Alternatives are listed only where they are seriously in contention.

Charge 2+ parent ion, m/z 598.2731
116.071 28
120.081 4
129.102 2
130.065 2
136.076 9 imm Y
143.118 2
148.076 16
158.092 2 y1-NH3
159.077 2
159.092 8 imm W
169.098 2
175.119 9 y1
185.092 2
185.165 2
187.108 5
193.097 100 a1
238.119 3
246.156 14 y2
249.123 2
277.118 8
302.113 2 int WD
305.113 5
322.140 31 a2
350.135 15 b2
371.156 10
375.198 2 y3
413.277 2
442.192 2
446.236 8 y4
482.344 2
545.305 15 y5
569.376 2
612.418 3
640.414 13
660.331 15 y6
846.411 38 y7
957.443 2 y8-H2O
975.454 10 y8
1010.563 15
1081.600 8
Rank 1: (cam)-YEWDVAEAR
Probability correct: 0.85
Not ruled out: none
Formula: C53H74N14O18
Calculated mass: 1194.5306 Da
Mass error: +0.9 ppm
Share of listed intensity explained: 67%
Bond coverage: 8 of 8
Taxon: Homo sapiens
Measured neutral mass: 1194.532 Da
Order not fixed by the main ion series: none

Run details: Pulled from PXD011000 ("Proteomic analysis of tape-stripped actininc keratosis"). Organism of origin: Homo sapiens. Sample details: material: skin stratum corneum (tape strip); clinical group: actinic keratosis lesion. Digestion: trypsin. These are HCD spectra acquired on Q Exactive.